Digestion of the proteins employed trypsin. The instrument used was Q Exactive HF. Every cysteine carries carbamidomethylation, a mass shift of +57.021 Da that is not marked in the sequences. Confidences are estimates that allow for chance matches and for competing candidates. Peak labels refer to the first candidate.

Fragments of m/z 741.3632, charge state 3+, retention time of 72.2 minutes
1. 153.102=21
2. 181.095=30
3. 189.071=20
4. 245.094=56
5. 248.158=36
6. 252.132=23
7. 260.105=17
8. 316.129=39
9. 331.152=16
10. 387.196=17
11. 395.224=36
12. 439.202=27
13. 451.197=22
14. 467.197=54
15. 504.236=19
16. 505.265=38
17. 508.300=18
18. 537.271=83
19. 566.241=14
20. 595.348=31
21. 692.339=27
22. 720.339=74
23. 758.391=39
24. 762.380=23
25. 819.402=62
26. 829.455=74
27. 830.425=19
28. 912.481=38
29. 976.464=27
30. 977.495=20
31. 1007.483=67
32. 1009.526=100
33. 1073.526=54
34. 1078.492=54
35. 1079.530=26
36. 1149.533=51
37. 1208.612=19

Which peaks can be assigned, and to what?
248.158 (y(2)), 395.224 (y(3)), 508.300 (y(4)), 595.348 (y(5)), 758.391 (y(6)), 829.455 (y(7)), 976.464 (y(8)), 1073.526 (y(9)), 537.271 (y(9)++), 467.197 (b(5)), 720.339 (b(8)), 819.402 (b(9)), 1007.483 (b(11)), 504.236 (b(11)++), 1078.492 (b(12)), 1149.533 (b(13)), 912.481 (y(8)-CH4SO), 1009.526 (y(9)-CH4SO), 505.265 (y(9)-CH4SO++), 439.202 (a(5)), 692.339 (a(8)), 245.094 (PM[Oxidation] internal), 260.105 (MGA internal), 316.129 (APM[Oxidation] internal)

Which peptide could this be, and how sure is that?
ANSGHPGVVMGAAPM[Oxidation]AYSLFTK
Conf.: 0.99

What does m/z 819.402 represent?
m/z 819.402 is labelled b(9), which refers to the first 9 residues (ANSGHPGVV), charge 1+.